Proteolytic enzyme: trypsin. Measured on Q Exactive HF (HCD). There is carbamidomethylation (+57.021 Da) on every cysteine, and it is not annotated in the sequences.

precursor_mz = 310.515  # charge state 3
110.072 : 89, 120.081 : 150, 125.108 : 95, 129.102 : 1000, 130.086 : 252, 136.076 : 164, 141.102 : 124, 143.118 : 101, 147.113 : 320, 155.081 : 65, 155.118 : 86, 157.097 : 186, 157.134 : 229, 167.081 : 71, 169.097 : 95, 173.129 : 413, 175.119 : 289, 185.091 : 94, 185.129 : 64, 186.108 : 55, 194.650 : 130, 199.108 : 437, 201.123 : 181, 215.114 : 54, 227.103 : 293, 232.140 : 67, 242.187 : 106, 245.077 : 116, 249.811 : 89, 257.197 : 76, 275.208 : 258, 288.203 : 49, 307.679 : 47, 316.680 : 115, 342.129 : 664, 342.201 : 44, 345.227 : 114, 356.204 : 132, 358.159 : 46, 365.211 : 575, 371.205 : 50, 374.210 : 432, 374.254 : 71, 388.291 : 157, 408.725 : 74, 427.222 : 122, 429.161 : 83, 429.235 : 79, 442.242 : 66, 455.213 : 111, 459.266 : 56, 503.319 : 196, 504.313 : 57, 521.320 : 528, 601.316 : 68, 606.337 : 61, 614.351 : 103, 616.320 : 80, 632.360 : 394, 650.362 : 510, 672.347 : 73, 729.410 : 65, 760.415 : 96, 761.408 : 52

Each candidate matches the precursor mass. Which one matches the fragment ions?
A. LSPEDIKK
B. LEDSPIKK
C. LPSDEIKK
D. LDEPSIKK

Answer: A

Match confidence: very high
What each peak is:
129.102  y1-H2O
130.086  y1-NH3
147.113  y1
173.129  a2
194.650  y3^2
201.123  b2
257.197  y2-H2O
275.208  y2
307.679  y5-H2O^2
316.680  y5^2
342.129  internal PED
356.204  y6-H2O^2
358.159  internal EDI
365.211  y6^2
388.291  y3
408.725  y7^2
427.222  b4
429.161  internal SPED
455.213  internal PEDI
503.319  y4
614.351  y5-H2O
632.360  y5
729.410  y6